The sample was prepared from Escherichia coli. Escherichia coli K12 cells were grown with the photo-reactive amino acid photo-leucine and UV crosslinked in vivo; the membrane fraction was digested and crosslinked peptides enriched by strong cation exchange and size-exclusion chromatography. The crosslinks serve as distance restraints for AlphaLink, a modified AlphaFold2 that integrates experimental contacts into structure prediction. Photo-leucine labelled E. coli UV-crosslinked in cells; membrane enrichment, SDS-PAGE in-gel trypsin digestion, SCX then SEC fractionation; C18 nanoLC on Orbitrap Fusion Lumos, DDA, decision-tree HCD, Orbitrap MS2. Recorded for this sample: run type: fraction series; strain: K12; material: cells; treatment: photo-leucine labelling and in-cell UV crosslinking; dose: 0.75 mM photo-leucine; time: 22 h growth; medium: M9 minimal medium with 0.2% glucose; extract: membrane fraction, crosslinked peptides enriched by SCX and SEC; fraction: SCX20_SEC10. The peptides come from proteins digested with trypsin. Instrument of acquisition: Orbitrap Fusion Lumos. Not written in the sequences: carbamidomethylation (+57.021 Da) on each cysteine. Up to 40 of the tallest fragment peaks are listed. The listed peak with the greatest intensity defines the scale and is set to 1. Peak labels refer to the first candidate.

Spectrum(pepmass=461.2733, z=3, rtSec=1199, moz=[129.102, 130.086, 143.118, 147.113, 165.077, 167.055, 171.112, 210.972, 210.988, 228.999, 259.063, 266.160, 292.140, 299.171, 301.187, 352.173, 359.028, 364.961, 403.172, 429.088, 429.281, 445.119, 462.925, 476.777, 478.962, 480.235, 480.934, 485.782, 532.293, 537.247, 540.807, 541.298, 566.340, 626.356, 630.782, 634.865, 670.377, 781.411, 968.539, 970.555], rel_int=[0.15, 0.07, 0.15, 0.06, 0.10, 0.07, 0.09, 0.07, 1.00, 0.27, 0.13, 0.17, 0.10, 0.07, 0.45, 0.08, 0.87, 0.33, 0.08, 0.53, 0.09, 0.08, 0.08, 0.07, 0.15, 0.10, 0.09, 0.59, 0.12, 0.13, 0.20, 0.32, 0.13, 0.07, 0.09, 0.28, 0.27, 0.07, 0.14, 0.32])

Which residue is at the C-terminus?
K, lysine.

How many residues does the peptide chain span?
It has 13 residues.

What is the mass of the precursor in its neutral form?
Result 1380.798 Da; calc: (m/z − 1.00728) × 3.

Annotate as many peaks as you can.
y1	147.11
y3	301.19
y4	429.28
y9	970.56
y9(2+)	485.78
y12(2+)	634.87
b2	171.11
y1-18	129.10
y1-17	130.09
y10-17(2+)	541.30
y12-17(2+)	626.36
a2	143.12
int PGH	292.14
int GIQ	299.17
int PGHIHK	670.38

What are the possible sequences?
* IGIQPGHIHKPGK	0.99